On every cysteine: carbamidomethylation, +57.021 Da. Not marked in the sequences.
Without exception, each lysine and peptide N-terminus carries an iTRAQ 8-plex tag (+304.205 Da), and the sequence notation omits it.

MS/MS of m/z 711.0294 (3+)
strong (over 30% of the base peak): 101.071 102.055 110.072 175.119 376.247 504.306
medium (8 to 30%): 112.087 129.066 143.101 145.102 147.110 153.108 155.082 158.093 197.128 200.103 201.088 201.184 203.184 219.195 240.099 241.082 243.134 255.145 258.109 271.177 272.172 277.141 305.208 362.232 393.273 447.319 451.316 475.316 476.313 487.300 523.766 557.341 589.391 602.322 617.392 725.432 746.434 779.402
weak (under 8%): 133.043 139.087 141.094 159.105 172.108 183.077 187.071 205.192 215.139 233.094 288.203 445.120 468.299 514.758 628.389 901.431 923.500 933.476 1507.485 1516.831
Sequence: GLCSGPGAGEESPAATLPR
Posterior probability: 99%
PTMs: only the fixed ones
Elemental formula: C82[13C]7H147N26[15N]O31S
Calculated mass: 2130.0682 Da
Precursor mass error: -0.9 ppm
Share of listed intensity explained: 30%
Bonds covered: 8 of 18
Protein: Membrane-associated progesterone receptor component 2 (Pgrmc2, Q5XIU9)
Residues: 73-91
Measured neutral mass: 2130.066 Da
Order taken from the database: C3-G5, P6-G7, A8-S12, P13-A14, A15-L17
Peak labels: {"y1": 175.12, "immonium E": 102.06, "b1": 362.23, "b5": 779.40, "b2": 475.32, "y2-NH3": 255.15, "tag ion": 305.21, "int. AGE-H2O": 240.10, "y7": 725.43, "y1-NH3": 158.09, "a2": 447.32, "y2": 272.17, "immonium R-NH3": 112.09, "int. AGE": 258.11, "y5": 557.34, "y4-H2O": 468.30, "immonium C(cam)": 133.04, "b7": 933.48, "y9-H2O": 923.50}

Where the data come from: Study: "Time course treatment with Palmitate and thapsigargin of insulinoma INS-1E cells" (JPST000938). Sample from Rattus rattus. The sample: material: INS-1E insulinoma cells; strain: INS-1E. enzyme=trypsin. For these measurements the instrument was LTQ Orbitrap Velos and fragmentation was done by HCD.